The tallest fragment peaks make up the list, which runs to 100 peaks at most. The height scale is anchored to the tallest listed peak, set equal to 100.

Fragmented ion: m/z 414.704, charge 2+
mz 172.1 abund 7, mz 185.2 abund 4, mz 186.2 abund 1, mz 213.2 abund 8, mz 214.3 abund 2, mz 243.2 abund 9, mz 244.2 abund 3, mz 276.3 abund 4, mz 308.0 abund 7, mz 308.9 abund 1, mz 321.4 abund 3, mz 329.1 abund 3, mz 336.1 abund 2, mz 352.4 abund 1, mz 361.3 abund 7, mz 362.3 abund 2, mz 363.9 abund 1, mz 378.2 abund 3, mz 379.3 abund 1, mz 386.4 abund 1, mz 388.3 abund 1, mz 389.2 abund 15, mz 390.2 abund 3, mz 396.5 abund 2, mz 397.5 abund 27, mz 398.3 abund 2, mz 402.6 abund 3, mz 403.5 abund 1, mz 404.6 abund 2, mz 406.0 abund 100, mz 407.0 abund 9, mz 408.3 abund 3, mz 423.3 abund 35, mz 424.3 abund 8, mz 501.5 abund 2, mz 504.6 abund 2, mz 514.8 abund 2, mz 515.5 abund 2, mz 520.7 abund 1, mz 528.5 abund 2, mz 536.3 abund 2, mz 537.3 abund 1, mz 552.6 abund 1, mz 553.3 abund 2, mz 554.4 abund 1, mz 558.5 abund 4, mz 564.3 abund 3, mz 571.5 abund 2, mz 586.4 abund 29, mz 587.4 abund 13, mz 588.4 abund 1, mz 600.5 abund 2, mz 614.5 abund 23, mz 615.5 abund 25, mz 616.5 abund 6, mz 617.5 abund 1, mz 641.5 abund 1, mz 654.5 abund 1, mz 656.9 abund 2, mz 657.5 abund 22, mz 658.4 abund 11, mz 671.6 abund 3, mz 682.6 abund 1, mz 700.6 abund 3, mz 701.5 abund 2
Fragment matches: 276.3 [y2+], 423.3 [y3+], 586.4 [y4+], 657.5 [y5+], 243.2 [b3+], 553.3 [b5+], 389.2 [b4-NH3+], 536.3 [b5-NH3+], 378.2 [a4+], 406.0 [precursor-H2O++], 390.2 [b4-NH3+ isotope], 424.3 [y3+ isotope], 554.4 [b5+ isotope], 587.4 [y4+ isotope], 658.4 [y5+ isotope]
Matches:
* GNAYFTR - firm, 99%
PTMs: none | Theoretical neutral mass: 827.3926 Da | Bond coverage: 4 of 6 | Residues whose order the peaks leave open: G1-N2, T6-R7

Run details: The sample analysed here came from Selaginella moellendorffii. Co-fractionation mass spectrometry of a native protein extract from the spike moss Selaginella moellendorffii to discover conserved protein complexes. One extract from green tissue was separated by size exclusion chromatography and by a triple-column ion exchange series, and each fraction was analysed by LC-MS/MS. The sample: run type: fraction series; material: green tissue; extract: native protein extract, size exclusion chromatography; fraction: SEC fraction 04. Digest: trypsin. These spectra were measured on Orbitrap Fusion Lumos. Expect fragment mass errors of up to 0.5 m/z.